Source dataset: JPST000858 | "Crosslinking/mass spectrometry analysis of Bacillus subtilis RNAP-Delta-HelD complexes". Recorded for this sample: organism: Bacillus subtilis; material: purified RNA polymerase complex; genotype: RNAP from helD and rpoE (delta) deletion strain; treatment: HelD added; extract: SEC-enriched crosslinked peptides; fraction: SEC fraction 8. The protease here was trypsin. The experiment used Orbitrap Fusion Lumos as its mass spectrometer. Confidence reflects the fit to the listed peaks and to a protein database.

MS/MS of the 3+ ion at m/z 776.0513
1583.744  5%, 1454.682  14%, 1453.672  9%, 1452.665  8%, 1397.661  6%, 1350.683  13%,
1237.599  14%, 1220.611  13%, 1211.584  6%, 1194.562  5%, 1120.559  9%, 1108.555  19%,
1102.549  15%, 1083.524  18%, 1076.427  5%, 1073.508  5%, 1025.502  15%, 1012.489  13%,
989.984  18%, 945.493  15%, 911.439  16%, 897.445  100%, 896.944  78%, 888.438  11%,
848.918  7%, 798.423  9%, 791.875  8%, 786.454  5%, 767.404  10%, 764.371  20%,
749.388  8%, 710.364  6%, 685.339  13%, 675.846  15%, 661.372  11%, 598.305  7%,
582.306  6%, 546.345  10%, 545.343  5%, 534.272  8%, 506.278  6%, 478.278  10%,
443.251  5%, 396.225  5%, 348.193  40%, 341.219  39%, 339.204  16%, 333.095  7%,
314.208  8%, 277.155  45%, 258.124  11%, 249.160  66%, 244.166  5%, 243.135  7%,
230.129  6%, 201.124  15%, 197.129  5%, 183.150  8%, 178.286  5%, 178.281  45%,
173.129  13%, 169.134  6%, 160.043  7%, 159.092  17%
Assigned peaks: 159.092 [W immonium] | 230.129 [internal AW-CO] | 244.166 [y2] | 249.160 [a2] | 258.124 [internal AW] | 277.155 [b2] | 339.204 [internal PLQ] | 341.219 [y3] | 348.193 [b3] | 396.225 [internal PLQG] | 478.278 [y4] | 506.278 [a4] | 534.272 [b4] | 582.306 [internal PLQGW] | 710.364 [internal PLQGWQ] | 764.371 [y8] | 791.875 [y15++] | 888.438 [y17-NH3++] | 896.944 [y17++] | 897.445 [y17++ iso1] | 911.439 [y9] | 989.984 [y18++] | 1012.489 [y10] | 1025.502 [y19++] | 1083.524 [y11] | 1194.562 [y12-NH3] | 1211.584 [y12] | 1397.661 [y13] | 1454.682 [y14]
Match: YIAWPLQGWQATFGGGDHPPK, 99%
PTMs: none; Formula: C111H152N28O28; Precursor error: -0.4 ppm; Matched intensity: 63%; Cleavages seen: 14 of 20; Precursor neutral mass: 2325.132 Da; Order not shown by the fragments: Y1-I2, P5-L6, G14-D17, P20-K21